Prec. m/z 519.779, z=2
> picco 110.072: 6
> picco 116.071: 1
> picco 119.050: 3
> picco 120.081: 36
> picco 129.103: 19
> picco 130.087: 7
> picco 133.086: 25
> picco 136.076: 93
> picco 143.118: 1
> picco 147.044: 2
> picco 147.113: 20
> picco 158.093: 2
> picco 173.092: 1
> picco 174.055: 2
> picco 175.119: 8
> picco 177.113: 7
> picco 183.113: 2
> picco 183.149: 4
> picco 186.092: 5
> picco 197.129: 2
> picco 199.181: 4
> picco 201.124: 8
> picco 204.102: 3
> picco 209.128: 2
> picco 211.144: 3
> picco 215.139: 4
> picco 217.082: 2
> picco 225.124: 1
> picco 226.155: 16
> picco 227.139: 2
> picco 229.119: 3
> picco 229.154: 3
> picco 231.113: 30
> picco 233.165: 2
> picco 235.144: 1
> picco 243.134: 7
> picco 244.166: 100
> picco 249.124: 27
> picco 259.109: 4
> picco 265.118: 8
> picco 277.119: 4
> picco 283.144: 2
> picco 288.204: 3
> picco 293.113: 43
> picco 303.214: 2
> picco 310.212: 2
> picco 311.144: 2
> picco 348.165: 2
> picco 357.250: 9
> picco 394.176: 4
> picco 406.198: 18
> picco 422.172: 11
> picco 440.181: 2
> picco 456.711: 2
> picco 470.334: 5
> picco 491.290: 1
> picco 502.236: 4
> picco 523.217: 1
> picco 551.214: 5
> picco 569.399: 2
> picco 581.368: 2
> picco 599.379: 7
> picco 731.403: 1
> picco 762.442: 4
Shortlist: {"EFYELIPK": "probable", "EFYEIIPK": "outside chance"}
Mods: none; Elemental formula: C51H75N9O14; Theoretical neutral mass: 1037.5433 Da; Stretches of unproven order: E1-F2
Marked peaks (top candidate):
> picco 110.072: 6 none
> picco 116.071: 1 none
> picco 119.050: 3 none
> picco 120.081: 36 F immonium
> picco 129.103: 19 y1-H2O
> picco 130.087: 7 y1-NH3
> picco 133.086: 25 none
> picco 136.076: 93 Y immonium
> picco 143.118: 1 none
> picco 147.044: 2 none
> picco 147.113: 20 y1
> picco 158.093: 2 none
> picco 173.092: 1 none
> picco 174.055: 2 none
> picco 175.119: 8 none
> picco 177.113: 7 none
> picco 183.113: 2 none
> picco 183.149: 4 int(IP-CO)
> picco 186.092: 5 none
> picco 197.129: 2 none
> picco 199.181: 4 none
> picco 201.124: 8 none
> picco 204.102: 3 none
> picco 209.128: 2 none
> picco 211.144: 3 int(IP)
> picco 215.139: 4 int(EL-CO)
> picco 217.082: 2 none
> picco 225.124: 1 int(EL-H2O)
> picco 226.155: 16 y2-H2O
> picco 227.139: 2 y2-NH3
> picco 229.119: 3 none
> picco 229.154: 3 none
> picco 231.113: 30 none
> picco 233.165: 2 none
> picco 235.144: 1 none
> picco 243.134: 7 int(EL)
> picco 244.166: 100 y2
> picco 249.124: 27 a2
> picco 259.109: 4 b2-H2O
> picco 265.118: 8 int(YE-CO)
> picco 277.119: 4 b2
> picco 283.144: 2 none
> picco 288.204: 3 none
> picco 293.113: 43 int(YE)
> picco 303.214: 2 none
> picco 310.212: 2 none
> picco 311.144: 2 none
> picco 348.165: 2 none
> picco 357.250: 9 y3
> picco 394.176: 4 none
> picco 406.198: 18 int(YEL)
> picco 422.172: 11 b3-H2O
> picco 440.181: 2 b3
> picco 456.711: 2 none
> picco 470.334: 5 y4
> picco 491.290: 1 none
> picco 502.236: 4 none
> picco 523.217: 1 none
> picco 551.214: 5 b4-H2O
> picco 569.399: 2 none
> picco 581.368: 2 y5-H2O
> picco 599.379: 7 y5
> picco 731.403: 1 none
> picco 762.442: 4 y6

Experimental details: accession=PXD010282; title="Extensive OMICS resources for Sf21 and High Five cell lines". Species in the dataset: Spodoptera frugiperda and Trichoplusia ni. Conditions of this sample: strain: Sf21; material: cells; extract: tryptic peptides, high pH reversed-phase prefractionated; method: MaxQuant Andromeda peak list, HCD FTMS. Protein digestion was performed with trypsin. Multiply charged fragments may be listed at their singly charged m/z, since the data were charge-deconvoluted.